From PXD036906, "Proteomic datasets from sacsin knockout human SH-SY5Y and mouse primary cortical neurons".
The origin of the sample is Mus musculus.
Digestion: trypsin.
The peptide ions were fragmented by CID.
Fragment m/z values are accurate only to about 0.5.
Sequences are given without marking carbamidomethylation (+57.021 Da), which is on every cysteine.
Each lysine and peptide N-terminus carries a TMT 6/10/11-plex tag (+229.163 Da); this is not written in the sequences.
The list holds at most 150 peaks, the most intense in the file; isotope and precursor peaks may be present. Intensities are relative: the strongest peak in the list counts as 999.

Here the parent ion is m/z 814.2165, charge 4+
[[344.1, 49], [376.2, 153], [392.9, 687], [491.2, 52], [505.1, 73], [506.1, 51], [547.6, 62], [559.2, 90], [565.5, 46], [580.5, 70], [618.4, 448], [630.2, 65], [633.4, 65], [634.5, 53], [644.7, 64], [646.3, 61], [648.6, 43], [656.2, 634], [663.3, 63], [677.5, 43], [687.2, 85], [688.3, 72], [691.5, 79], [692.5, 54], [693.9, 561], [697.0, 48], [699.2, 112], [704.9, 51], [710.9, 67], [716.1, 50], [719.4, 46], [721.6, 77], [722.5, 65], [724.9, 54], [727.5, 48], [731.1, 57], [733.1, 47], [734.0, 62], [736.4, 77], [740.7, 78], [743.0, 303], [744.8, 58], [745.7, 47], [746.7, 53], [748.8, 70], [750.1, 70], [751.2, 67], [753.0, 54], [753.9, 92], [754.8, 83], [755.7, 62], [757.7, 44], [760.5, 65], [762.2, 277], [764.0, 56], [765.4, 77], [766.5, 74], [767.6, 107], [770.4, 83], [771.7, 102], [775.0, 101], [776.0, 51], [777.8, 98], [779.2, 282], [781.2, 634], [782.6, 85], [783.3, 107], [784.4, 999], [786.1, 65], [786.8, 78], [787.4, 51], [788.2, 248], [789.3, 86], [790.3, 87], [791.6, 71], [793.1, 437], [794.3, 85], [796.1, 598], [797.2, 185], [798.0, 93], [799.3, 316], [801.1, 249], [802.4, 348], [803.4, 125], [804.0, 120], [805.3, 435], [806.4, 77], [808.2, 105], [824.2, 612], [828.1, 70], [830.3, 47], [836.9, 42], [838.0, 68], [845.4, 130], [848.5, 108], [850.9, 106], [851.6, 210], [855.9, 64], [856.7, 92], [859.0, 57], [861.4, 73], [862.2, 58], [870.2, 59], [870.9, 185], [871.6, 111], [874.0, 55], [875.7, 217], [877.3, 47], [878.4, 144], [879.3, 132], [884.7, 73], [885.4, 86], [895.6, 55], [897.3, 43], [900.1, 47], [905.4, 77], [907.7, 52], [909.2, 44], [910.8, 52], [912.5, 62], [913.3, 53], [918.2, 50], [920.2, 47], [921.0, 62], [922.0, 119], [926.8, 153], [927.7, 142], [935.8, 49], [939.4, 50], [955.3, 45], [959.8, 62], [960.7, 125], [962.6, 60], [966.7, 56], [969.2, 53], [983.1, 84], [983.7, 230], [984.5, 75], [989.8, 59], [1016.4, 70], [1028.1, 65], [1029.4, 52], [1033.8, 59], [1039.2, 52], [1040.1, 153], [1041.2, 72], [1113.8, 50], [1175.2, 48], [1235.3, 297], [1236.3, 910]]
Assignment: KFHGILDQGEGVLIIFDEPPVDK (prob. 98%)
Mods: only the fixed ones; Chemical formula: C143[13C]12H244N31[15N]3O41; Backbone bonds with an ion: 10 of 22; Organism: Mus musculus
Annotated peaks: [(376.2, "y1"), (392.9, "y5++"), (618.4, "b13+++"), (656.2, "b14+++"), (693.9, "b15+++"), (743.0, "b16+++"), (781.2, "b17+++"), (784.4, "y5"), (824.2, "b18+++"), (856.7, "b19+++"), (870.9, "b12++"), (871.6, "b3"), (983.7, "b14++"), (1040.1, "b15++")]